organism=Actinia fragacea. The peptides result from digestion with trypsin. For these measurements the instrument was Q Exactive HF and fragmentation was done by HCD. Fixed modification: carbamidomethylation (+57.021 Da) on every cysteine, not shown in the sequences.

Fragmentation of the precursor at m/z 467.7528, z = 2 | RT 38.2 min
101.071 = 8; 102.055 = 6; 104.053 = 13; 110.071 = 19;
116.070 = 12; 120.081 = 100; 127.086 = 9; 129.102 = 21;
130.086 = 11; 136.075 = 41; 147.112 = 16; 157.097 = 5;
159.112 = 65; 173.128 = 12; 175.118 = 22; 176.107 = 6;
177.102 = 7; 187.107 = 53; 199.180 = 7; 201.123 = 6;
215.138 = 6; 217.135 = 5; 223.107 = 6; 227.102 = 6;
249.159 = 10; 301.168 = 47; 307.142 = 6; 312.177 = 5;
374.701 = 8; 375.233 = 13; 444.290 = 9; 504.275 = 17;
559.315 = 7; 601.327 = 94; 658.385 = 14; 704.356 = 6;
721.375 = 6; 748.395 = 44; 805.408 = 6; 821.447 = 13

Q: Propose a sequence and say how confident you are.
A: SVFPESLR, 0.99

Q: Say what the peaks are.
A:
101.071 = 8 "unassigned"; 102.055 = 6 "imm(E)"; 104.053 = 13 "unassigned"; 110.071 = 19 "unassigned";
116.070 = 12 "unassigned"; 120.081 = 100 "imm(F)"; 127.086 = 9 "unassigned"; 129.102 = 21 "unassigned";
130.086 = 11 "unassigned"; 136.075 = 41 "unassigned"; 147.112 = 16 "unassigned"; 157.097 = 5 "unassigned";
159.112 = 65 "a2"; 173.128 = 12 "int. SL-CO"; 175.118 = 22 "y1"; 176.107 = 6 "unassigned";
177.102 = 7 "unassigned"; 187.107 = 53 "b2"; 199.180 = 7 "unassigned"; 201.123 = 6 "int. SL";
215.138 = 6 "unassigned"; 217.135 = 5 "unassigned"; 223.107 = 6 "unassigned"; 227.102 = 6 "int. PE";
249.159 = 10 "unassigned"; 301.168 = 47 "y5++"; 307.142 = 6 "unassigned"; 312.177 = 5 "unassigned";
374.701 = 8 "y6++"; 375.233 = 13 "y3"; 444.290 = 9 "unassigned"; 504.275 = 17 "y4";
559.315 = 7 "unassigned"; 601.327 = 94 "y5"; 658.385 = 14 "unassigned"; 704.356 = 6 "unassigned";
721.375 = 6 "unassigned"; 748.395 = 44 "y6"; 805.408 = 6 "unassigned"; 821.447 = 13 "unassigned"